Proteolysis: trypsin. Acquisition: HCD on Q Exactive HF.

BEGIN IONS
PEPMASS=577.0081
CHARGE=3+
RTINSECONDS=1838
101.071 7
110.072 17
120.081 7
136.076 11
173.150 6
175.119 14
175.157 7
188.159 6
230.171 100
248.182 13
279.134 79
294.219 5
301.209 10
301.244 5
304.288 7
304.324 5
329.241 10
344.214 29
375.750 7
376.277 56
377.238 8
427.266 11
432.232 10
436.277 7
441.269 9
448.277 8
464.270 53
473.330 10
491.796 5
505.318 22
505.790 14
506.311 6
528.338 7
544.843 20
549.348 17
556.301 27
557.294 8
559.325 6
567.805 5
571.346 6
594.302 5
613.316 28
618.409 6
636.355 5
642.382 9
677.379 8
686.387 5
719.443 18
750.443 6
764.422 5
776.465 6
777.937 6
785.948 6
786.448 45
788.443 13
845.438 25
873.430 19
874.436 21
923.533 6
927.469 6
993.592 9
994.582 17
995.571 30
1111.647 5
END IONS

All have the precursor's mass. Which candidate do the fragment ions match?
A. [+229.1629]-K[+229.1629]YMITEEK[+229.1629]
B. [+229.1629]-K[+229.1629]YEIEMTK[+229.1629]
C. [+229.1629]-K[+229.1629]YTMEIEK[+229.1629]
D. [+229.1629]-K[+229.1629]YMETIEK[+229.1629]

Selected: D, [+229.1629]-K[+229.1629]YMETIEK[+229.1629].

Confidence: highly likely, 90%
Peak annotations: 376.277 (y1 +K[+229.1629]), 505.318 (y2 +E), 618.409 (y3 +I), 719.443 (y4 +T), 294.219 (b1 2+ +[+229.1629]-K[+229.1629]), 375.750 (b2 2+ +Y), 441.269 (b3 2+ +M), 505.790 (b4 2+ +E), 677.379 (b7 2+ +TIE), 136.076 (immonium Y), 230.171 (whole tag)